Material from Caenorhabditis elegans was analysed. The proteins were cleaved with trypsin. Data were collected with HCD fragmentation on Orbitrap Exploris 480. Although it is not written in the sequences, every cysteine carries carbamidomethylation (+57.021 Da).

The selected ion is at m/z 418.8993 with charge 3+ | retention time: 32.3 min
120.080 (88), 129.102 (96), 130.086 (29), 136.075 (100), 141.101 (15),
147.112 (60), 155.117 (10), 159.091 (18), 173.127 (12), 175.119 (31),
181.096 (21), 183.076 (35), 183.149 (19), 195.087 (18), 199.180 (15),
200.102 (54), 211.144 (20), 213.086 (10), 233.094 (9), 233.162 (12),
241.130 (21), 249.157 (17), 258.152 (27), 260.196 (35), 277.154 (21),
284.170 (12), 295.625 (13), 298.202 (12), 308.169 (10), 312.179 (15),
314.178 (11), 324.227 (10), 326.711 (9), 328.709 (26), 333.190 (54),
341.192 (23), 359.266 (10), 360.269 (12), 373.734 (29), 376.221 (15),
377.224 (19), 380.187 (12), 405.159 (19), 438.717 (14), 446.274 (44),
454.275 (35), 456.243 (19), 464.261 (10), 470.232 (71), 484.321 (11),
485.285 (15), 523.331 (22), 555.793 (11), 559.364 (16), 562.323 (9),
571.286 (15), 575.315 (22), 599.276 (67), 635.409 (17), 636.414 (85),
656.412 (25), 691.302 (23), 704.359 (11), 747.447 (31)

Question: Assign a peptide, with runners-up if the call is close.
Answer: TRPDEPIIWK 99%

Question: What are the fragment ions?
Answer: y1-H2O = 129.102, b4 = 470.232, b5 = 599.276, y1 = 147.112, y2 = 333.190, y3 = 446.274, y1-NH3 = 130.086, b2 = 258.152, y5²⁺ = 328.709, y5 = 656.412, b2-NH3 = 241.130, imm(W) = 159.091, y4 = 559.364, int PII = 324.227